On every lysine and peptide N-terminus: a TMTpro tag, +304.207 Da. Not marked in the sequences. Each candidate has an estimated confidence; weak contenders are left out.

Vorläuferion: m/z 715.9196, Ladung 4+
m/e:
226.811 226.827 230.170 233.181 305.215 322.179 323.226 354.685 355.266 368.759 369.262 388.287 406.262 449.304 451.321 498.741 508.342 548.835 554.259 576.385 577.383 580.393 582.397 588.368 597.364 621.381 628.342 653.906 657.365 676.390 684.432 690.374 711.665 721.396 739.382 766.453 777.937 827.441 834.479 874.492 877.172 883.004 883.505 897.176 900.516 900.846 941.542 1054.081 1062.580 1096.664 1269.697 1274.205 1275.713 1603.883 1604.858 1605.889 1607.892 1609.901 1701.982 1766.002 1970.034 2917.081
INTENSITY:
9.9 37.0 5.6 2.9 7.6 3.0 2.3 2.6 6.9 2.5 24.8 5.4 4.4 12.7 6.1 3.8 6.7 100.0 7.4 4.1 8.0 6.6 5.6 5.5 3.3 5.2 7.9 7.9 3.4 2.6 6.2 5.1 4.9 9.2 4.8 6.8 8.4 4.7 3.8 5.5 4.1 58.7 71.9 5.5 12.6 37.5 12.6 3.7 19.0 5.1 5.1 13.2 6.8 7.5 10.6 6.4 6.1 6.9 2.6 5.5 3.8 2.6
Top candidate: KPFDPLIQASRPHAGEGK (0.99)
Modifications: only the fixed ones
Formula: C111[13C]21H213N29[15N]6O34
Precursor error: -1.7 ppm
Backbone bonds with an ion: 9 of 17
Protein match: Histidine ammonia-lyase (hutH, Q6MJM1)
Residues: 234-251
Peak labels:
cleaved tag: 305.215
b1²⁺: 369.262
y1: 451.321
y2: 508.342
b4²⁺: 548.835
b5²⁺: 597.364
b11³⁺: 621.381
b6²⁺: 653.906
y10²⁺: 657.365
y4-H2O: 676.390
precursor-NH3⁴⁺: 711.665
y11²⁺: 721.396
y12²⁺: 777.937
y13²⁺: 834.479
y14-NH3²⁺: 874.492
y14²⁺: 883.004
y14²⁺ 13C: 883.505
y17²⁺: 1062.580
b4: 1096.664

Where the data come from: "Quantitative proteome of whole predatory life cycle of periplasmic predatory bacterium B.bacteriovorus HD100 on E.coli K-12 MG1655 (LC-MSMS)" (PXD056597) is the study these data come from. Sample: Bdellovibrio bacteriovorus HD100. Conditions of this sample: strain: HD100 and K-12 MG1655; material: cell pellet; genotype: wild type; medium: Ca/HEPES buffer. Digestion: trypsin. Instrument: Orbitrap Fusion Lumos.